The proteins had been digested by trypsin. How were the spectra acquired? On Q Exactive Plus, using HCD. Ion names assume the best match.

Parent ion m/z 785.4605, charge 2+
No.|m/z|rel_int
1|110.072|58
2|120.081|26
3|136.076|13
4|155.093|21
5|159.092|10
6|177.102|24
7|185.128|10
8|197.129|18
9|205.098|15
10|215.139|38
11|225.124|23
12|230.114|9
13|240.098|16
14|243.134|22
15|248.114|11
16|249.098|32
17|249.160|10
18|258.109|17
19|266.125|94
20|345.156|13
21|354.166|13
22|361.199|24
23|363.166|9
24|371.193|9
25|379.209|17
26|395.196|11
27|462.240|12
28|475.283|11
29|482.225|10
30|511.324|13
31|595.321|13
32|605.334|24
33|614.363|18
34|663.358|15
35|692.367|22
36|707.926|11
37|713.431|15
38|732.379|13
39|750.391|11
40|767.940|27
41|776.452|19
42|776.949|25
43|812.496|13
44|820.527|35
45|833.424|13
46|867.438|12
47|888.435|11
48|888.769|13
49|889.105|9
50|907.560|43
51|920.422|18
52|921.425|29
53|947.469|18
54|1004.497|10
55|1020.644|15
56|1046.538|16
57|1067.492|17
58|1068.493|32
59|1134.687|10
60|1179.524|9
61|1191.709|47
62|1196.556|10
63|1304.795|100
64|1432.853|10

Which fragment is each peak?
110.072: imm. H
185.128: y1
248.114: b2-H2O
249.098: b2-NH3
266.125: b2
361.199: b3-H2O
379.209: b3
511.324: y4
663.358: b6
707.926: y13-H2O²⁺
732.379: b7-H2O
750.391: b7
776.452: parent-H2O²⁺
776.949: parent-NH3²⁺
820.527: y7
907.560: y8
1020.644: y9
1134.687: y10
1191.709: y11
1304.795: y12
1432.853: y13

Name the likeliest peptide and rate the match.
  HQLGNLSPLVLVNR[Label:13C(6)15N(4)] [0.99]

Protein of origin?
60S ribosomal export protein NMD3 (Nmd3, Q9UB80), residues 272 to 285.